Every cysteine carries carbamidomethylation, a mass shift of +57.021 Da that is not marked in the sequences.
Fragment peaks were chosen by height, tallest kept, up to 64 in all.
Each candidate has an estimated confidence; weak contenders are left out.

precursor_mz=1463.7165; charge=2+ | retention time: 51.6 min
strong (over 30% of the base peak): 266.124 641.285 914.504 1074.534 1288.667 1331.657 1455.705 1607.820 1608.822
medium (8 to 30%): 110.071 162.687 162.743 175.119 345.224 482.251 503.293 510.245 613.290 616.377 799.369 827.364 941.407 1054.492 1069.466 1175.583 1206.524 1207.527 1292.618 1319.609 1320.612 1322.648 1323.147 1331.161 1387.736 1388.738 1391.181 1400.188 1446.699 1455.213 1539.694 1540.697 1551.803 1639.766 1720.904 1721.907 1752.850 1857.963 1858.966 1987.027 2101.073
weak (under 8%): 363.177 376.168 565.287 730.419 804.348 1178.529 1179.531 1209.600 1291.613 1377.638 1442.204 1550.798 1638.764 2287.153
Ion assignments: [(1455.705, "p-NH3++ 13C"), (914.504, "y9"), (1608.822, "y15 13C"), (266.124, "b3"), (1607.820, "y15"), (641.285, "b6"), (1288.667, "y12"), (1074.534, "y10"), (941.407, "b8"), (1175.583, "y11"), (1320.612, "b11 13C"), (510.245, "b5"), (1721.907, "y16 13C"), (827.364, "b7"), (175.119, "y1"), (503.293, "y5"), (1207.527, "b10 13C"), (1858.966, "y17 13C"), (1206.524, "b10"), (1455.213, "p-NH3++"), (1069.466, "b9"), (1319.609, "b11"), (110.071, "Imm-H"), (1323.147, "y23-NH3++ 13C"), (1388.738, "y13 13C"), (1387.736, "y13"), (1720.904, "y16"), (1639.766, "b14 13C"), (1857.963, "y17"), (1391.181, "y24-NH3++"), (1540.697, "b13 13C"), (799.369, "a7"), (616.377, "y6"), (1551.803, "y14 13C"), (613.290, "a6"), (1331.161, "y23++"), (482.251, "a5"), (1322.648, "y23-NH3++"), (345.224, "y3"), (1539.694, "b13"), (1638.764, "b14"), (1550.798, "y14"), (1179.531, "a10 13C"), (1178.529, "a10"), (376.168, "int(PFM)"), (1291.613, "b23++"), (363.177, "b4"), (804.348, "int(PFMWNQ)"), (730.419, "y7")]
Peptide call: AGHPFMWNQHLGYVLTCPSNLGTGLR [0.99]
Modified residues: only the fixed ones
Elemental formula: C131H196N38O35S2
Theoretical neutral mass: 2925.4167 Da
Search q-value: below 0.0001
Protein match: Creatine kinase M-type (CKM, P06732)
Organism: Homo sapiens
Precursor neutral mass: 2925.418 Da
Stretches of unproven order: A1-H3, P18-S19, G22-T23, G24-L25

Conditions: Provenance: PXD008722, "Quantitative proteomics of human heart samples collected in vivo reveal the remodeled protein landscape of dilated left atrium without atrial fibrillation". The sample originates from Homo sapiens. Sample details: material: right atrium biopsy; clinical group: mitral valve regurgitation; fraction: 6. Proteins were digested with trypsin. The fragmentation method was HCD, and the measurements were made on Q Exactive.